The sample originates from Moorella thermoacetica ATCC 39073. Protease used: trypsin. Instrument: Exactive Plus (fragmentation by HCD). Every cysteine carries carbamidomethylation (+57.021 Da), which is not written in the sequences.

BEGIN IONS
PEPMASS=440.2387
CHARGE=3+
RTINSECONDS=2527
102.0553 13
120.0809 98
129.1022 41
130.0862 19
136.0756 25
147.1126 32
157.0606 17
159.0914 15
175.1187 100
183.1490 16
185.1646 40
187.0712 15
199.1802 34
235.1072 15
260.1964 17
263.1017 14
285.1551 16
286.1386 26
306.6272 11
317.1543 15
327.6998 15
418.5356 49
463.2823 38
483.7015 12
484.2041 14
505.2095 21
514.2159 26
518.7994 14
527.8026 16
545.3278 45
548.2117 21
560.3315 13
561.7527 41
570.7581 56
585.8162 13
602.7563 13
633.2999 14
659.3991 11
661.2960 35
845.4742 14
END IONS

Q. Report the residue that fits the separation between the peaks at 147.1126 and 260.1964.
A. Delta = 113.0838; match: leucine or isoleucine (L/I) (residue mass 113.0841).

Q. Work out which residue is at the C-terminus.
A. Lysine, K.

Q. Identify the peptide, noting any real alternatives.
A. M(+15.99)DRELIGEVIK, probability 99%

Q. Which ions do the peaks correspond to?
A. 102.0553 E immonium, 129.1022 y1-H2O+, 130.0862 y1-NH3+, 147.1126 y1+, 260.1964 y2+, 545.3278 y5+, 548.2117 b4+, 633.2999 a5+, 661.2960 b5+

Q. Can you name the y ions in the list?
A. y1, y2 and y5.